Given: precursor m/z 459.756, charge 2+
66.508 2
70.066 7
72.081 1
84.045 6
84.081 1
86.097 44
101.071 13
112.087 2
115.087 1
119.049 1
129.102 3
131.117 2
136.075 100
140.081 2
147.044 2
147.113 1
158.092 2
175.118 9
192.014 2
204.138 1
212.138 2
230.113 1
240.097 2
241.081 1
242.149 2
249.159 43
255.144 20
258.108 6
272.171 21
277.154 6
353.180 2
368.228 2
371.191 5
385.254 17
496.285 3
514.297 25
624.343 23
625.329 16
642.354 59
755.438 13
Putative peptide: YLQELPR (almost certain)
Modifications: none | Molecular formula: C42H67N11O12 | Calculated mass: 917.4971 Da | Matched intensity: 95% | Backbone bonds with an ion: 6 of 6 | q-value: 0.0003 | Source protein: Odorant-binding protein 2b (OBP2B, Q9NPH6) | Organism: Homo sapiens | Observed mass: 917.497 Da | Cleavage: one end was not made by the enzyme | Order not fixed by the main ion series: none
Explained peaks: 70.066: imm(P); 84.045: imm(E-18); 86.097: imm(L/I); 101.071: imm(Q); 112.087: imm(R-17); 136.075: imm(Y); 158.092: y1-17; 175.118: y1; 230.113: int. QE-28; 240.097: int. QE-18; 242.149: int. LQ; 249.159: a2; 255.144: y2-17; 258.108: int. QE; 272.171: y2; 277.154: b2; 353.180: int. LQE-18; 368.228: y3-17; 371.191: int. LQE; 385.254: y3; 496.285: y4-18; 514.297: y4; 624.343: y5-18; 625.329: y5-17; 642.354: y5; 755.438: y6

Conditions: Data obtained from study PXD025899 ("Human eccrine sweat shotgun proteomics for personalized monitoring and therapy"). The biological source of the sample is Homo sapiens. Sample details: material: eccrine sweat; clinical group: healthy. The proteins underwent trypsin digestion. Mass spectrometer used: Q Exactive Plus. Fragment peaks have been charge-reduced to 1+ wherever their charge could be determined.